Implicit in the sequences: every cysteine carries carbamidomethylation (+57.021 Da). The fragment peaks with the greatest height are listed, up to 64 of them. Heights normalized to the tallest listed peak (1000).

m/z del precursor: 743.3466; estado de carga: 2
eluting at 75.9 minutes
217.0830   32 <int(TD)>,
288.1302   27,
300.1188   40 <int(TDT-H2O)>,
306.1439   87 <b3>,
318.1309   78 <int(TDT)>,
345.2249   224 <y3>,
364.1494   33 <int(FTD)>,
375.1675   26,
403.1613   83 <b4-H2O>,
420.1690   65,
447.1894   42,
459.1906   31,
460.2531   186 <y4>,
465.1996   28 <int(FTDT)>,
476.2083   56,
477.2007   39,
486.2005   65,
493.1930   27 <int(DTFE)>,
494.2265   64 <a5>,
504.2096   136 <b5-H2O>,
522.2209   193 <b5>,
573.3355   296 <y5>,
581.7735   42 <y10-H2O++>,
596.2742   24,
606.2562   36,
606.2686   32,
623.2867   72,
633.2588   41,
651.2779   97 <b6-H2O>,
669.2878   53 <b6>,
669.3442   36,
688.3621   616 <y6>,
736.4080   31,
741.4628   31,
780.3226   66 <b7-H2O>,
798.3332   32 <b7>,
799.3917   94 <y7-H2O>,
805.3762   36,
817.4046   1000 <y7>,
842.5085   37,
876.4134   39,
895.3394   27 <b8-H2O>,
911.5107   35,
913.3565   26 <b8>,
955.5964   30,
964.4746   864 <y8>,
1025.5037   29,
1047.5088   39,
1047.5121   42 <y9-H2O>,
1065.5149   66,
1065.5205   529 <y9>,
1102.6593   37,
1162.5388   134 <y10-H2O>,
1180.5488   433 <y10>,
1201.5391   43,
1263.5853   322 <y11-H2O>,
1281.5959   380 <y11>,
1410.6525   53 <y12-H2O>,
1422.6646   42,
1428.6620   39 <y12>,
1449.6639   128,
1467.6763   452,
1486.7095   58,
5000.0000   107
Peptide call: GFTDTFEDLDGLR
Confidence: 0.99
Monoisotopic mass: 1484.6783 Da
Share of listed intensity explained: 78%
Order not shown by the fragments: G11-R13

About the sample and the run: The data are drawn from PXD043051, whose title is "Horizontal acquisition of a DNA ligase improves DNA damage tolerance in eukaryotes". Organism(s): Adineta vaga. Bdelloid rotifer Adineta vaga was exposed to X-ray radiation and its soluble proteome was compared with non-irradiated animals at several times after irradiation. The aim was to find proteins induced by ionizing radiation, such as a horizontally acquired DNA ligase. Recorded for this sample: material: whole animal soluble protein extract. Enzymatic digestion was performed using trypsin. Source instrument: timsTOF Pro.